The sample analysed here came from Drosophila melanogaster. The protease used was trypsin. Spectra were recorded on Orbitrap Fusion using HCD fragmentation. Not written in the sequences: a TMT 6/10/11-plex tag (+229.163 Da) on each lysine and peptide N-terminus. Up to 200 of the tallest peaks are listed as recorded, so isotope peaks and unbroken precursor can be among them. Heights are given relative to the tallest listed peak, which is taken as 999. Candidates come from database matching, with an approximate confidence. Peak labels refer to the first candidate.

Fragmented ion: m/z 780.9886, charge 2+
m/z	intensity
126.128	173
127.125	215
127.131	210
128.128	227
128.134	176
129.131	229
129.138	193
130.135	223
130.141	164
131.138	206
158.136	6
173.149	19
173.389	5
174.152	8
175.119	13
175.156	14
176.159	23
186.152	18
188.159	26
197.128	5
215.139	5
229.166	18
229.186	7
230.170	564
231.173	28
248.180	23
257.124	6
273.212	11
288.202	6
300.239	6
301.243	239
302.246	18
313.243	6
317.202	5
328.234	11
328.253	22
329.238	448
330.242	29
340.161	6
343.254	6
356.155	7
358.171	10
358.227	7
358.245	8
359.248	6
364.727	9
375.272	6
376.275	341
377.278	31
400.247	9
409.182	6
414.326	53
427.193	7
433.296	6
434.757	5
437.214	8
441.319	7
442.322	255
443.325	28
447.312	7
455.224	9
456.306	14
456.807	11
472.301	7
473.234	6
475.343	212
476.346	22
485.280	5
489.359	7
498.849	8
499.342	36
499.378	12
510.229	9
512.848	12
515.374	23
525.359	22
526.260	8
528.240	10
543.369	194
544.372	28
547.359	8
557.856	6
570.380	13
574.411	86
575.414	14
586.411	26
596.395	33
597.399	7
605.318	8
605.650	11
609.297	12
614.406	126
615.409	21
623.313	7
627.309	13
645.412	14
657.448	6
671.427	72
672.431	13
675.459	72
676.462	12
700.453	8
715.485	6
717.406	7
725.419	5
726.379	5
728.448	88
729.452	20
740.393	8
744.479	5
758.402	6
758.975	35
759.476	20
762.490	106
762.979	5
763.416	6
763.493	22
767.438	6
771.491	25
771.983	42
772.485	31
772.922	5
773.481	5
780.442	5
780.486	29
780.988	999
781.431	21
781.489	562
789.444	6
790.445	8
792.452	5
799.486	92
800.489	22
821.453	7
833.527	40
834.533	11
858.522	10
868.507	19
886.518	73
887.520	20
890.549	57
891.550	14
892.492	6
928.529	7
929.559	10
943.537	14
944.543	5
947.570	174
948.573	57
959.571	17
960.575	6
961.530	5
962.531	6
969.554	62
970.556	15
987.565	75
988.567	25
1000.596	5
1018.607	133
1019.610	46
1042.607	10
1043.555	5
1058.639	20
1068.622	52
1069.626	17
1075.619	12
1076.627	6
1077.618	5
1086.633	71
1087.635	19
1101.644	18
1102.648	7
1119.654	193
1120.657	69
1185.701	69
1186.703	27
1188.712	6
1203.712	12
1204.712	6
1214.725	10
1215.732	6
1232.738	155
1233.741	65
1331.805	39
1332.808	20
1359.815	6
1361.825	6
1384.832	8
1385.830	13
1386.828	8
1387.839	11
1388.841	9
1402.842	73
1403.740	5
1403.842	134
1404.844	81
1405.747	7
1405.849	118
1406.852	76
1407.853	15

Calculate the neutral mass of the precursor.
A neutral mass of 1559.963 Da follows from (m/z − 1.00728) × 2.

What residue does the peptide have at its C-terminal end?
Lysine, written K.

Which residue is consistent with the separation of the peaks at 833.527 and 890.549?
The interval measures 57.022 and matches glycine (G), residue mass 57.021.

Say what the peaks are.
reporter: 126.128
reporter: 127.125
reporter: 127.131
reporter: 128.128
reporter: 128.134
reporter: 129.131
reporter: 129.138
reporter: 130.135
reporter: 130.141
reporter: 131.138
internal IT-H2O: 197.128
internal IT: 215.139
cleaved tag: 230.170
cleaved tag M+1: 231.173
internal AGGA: 257.124
a1: 301.243
a1 M+1: 302.246
b1: 329.238
b1 M+1: 330.242
y1: 376.275
y1 M+1: 377.278
a2: 414.326
b2: 442.322
b2 M+1: 443.325
y2: 475.343
y2 M+1: 476.346
a3: 515.374
b3-H2O: 525.359
b3: 543.369
b3 M+1: 544.372
y3: 574.411
y3 M+1: 575.414
a4: 586.411
b4-H2O: 596.395
b4-H2O M+1: 597.399
b4: 614.406
b4 M+1: 615.409
y4-H2O: 657.448
b5: 671.427
b5 M+1: 672.431
y4: 675.459
y4 M+1: 676.462
a6: 700.453
b6: 728.448
b6 M+1: 729.452
y5-H2O: 744.479
y5: 762.490
y5 M+1: 763.493
a7: 771.491
precursor-H2O²⁺: 771.983
precursor-H2O²⁺ M+1: 772.485
precursor²⁺: 780.988
precursor²⁺ M+1: 781.489
b7: 799.486
b7 M+1: 800.489
y6: 833.527
y6 M+1: 834.533
a8: 858.522
b8-H2O: 868.507
b8: 886.518
b8 M+1: 887.520
y7: 890.549
y7 M+1: 891.550
y8-H2O: 929.559
y8: 947.570
y8 M+1: 948.573
a9: 959.571
a9 M+1: 960.575
b9-H2O: 969.554
b9-H2O M+1: 970.556
b9: 987.565
b9 M+1: 988.567
y9-H2O: 1000.596
y9: 1018.607
y9 M+1: 1019.610
a10: 1058.639
b10-H2O: 1068.622
b10-H2O M+1: 1069.626
b10: 1086.633
b10 M+1: 1087.635
y10-H2O: 1101.644
y10-H2O M+1: 1102.648
y10: 1119.654
y10 M+1: 1120.657
b11: 1185.701
b11 M+1: 1186.703
y11-H2O: 1214.725
y11-H2O M+1: 1215.732
y11: 1232.738
y11 M+1: 1233.741

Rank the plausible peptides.
VITAGGASTVVK
Confidence in the match: 99%

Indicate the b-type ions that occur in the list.
b1, b2, b3, b4, b5, b6, b7, b8, b9, b10 and b11.

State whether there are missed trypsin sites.
Count: 0.

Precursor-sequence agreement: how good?
Taking 780.9899 as the calculated m/z, the error equals -1.7 ppm.